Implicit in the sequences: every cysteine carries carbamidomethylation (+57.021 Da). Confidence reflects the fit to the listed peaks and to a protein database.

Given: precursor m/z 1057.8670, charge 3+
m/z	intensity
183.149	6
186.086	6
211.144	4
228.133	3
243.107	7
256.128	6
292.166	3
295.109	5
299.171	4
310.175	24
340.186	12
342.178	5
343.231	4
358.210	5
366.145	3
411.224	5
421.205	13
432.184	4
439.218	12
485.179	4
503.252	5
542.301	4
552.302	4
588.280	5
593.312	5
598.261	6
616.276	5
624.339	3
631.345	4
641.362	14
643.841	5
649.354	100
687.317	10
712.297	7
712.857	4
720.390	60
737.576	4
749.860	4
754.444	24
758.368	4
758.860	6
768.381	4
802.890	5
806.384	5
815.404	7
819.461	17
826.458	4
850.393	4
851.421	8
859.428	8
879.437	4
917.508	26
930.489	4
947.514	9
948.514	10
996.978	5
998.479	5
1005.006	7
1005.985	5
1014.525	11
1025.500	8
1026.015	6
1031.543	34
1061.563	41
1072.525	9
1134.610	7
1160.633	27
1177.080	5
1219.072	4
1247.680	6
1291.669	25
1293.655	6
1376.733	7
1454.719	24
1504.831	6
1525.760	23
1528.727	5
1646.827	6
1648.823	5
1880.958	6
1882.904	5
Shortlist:
1. NALDKVIYNPGTCSIAYMVNQVAPIEYK	firm, 99%
Modifications: only the fixed ones
Precursor error: +0.4 ppm
Cleavages seen: 21 of 27
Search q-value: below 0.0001
Observed mass: 3170.579 Da
Residues whose order the peaks leave open: N1-A2, D4-K5, P10-G11, C13-I15, Y27-K28
What each peak is: 183.149 [internal-PI-CO]; 186.086 [b2]; 211.144 [internal-PI]; 228.133 [internal-QV]; 243.107 [internal-NQ]; 256.128 [internal-PGT]; 292.166 [y2-H2O]; 295.109 [internal-YM]; 299.171 [b3]; 310.175 [y2]; 340.186 [internal-PIE]; 342.178 [internal-VNQ]; 366.145 [internal-AYM]; 411.224 [internal-APIE]; 421.205 [y3-H2O]; 432.184 [internal-YNPG]; 439.218 [y3]; 503.252 [internal-PIEY]; 542.301 [b5]; 552.302 [y4]; 593.312 [b11^2]; 616.276 [internal-PGTCSI]; 624.339 [b6-NH3]; 631.345 [y5-H2O]; 641.362 [b6]; 643.841 [b12^2]; 649.354 [y5]; 720.390 [y6]; 754.444 [b7]; 758.368 [b14-H2O^2]; 758.860 [b14-NH3^2]; 815.404 [b15-NH3^2]; 819.461 [y7]; 859.428 [b16^2]; 917.508 [b8]; 930.489 [y8-NH3]; 947.514 [y8]; 948.514 [y8 iso1]; 1014.525 [b9-NH3]; 1031.543 [b9]; 1061.563 [y9]; 1160.633 [y10]; 1177.080 [b21^2]; 1291.669 [y11]; 1454.719 [y12]; 1525.760 [y13]; 1646.827 [b15]

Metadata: The sample was obtained from Aquifex aeolicus. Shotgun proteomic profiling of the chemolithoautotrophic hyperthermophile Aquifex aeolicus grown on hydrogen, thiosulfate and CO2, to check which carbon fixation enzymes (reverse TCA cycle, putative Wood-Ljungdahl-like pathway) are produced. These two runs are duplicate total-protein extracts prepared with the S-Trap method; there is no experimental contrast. Experimental condition: strain: VF5; material: cells; medium: SME mineral medium with H2/CO2 and thiosulfate; time: late exponential phase; extract: soluble fraction. The digesting enzyme was trypsin. For these measurements the instrument was Q Exactive and fragmentation was done by HCD.